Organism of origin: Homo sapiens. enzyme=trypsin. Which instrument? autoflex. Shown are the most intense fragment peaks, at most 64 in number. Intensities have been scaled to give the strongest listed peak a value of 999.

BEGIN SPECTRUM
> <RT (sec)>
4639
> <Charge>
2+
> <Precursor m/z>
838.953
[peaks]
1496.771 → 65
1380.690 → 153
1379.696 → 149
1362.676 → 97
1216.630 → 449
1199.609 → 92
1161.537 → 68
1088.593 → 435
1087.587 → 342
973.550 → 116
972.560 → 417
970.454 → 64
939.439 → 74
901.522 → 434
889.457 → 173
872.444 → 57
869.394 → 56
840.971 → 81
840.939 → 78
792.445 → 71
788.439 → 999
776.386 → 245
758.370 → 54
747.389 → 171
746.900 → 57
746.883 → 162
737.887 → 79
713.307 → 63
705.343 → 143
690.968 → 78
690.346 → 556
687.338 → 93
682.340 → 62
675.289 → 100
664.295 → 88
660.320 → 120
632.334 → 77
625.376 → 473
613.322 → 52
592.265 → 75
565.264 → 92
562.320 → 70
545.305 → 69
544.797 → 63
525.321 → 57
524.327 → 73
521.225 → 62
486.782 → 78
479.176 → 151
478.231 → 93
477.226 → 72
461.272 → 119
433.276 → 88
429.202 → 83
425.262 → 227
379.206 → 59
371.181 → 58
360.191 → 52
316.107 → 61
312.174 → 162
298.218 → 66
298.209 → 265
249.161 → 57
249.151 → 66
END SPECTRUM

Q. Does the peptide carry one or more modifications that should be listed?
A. Modifications to report: none.

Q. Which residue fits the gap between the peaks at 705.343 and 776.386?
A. The gap equals 71.043 and corresponds to alanine (A), which has a residue mass of 71.037.

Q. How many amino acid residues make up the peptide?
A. 14 amino acid residues.

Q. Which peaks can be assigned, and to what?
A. b3 (298.209) | y2 (312.174) | y3 (425.262) | a4 (433.276) | b4 (461.272) | int(YEDA) (479.176) | y8^2 (486.782) | int(LYED) (521.225) | y4 (524.327) | y5 (625.376) | b6-H2O (687.338) | y11^2 (690.346) | b6 (705.343) | y12-H2O^2 (737.887) | y12^2 (746.900) | b7-H2O (758.370) | b7 (776.386) | y6 (788.439) | b8 (889.457) | y7 (901.522) | y8 (972.560) | y9 (1087.587) | y9 M+1 (1088.593) | y10-NH3 (1199.609) | y10 (1216.630) | y11-NH3 (1362.676) | y11 (1379.696) | y11 M+1 (1380.690)

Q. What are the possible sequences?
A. ALLYEDALYTVLHR - 99%

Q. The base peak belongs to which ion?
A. m/z: 788.439 | Ion: y6 | Description: the last 6 residues (YTVLHR), charge 1+

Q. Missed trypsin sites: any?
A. None present.

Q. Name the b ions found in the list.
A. b3, b4, b6, b7 and b8.

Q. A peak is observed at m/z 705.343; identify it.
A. The signal at m/z 705.343 is annotated b6: the first 6 residues (ALLYED), charge 1+.